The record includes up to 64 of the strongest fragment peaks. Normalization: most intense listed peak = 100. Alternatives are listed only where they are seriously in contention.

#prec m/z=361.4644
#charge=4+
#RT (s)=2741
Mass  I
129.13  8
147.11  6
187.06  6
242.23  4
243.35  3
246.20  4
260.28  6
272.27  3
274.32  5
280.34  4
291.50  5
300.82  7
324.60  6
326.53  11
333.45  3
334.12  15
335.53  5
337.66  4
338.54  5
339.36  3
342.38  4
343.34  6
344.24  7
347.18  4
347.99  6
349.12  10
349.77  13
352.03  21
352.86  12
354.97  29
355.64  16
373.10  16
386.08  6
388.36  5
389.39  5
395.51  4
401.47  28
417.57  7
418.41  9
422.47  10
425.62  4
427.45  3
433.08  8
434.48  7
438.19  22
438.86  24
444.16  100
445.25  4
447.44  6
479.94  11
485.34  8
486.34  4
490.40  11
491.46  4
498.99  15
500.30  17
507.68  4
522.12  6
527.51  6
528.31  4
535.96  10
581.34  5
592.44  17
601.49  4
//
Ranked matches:
1) IKDKDVYHAILK (99%)
Monoisotopic mass: 1441.8293 Da
Share of listed intensity explained: 32%
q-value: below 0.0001
Neutral mass: 1441.828 Da
Order not shown by the fragments: I1-K4, D5-Y7
Peak annotations: 147.11 -> y1 | 373.10 -> y3 | 444.16 -> y4 | 581.34 -> y5 | 479.94 -> y8(2+) | 485.34 -> b4 | 500.30 -> b8(2+) | 535.96 -> b9(2+) | 422.47 -> y7(2+) or b7-H2O(2+) | 592.44 -> b10(2+) or y10-H2O(2+) | 445.25 -> y4 13C

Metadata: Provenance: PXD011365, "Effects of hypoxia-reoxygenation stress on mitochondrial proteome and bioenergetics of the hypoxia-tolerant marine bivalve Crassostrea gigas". The sample analysed here came from Magallana gigas. Sample details: material: gill mitochondria; extract: phosphoprotein-enriched mitochondrial proteins. Cleaved with trypsin. Fragmentation technique: CID. Fragment m/z values are accurate only to about 0.5.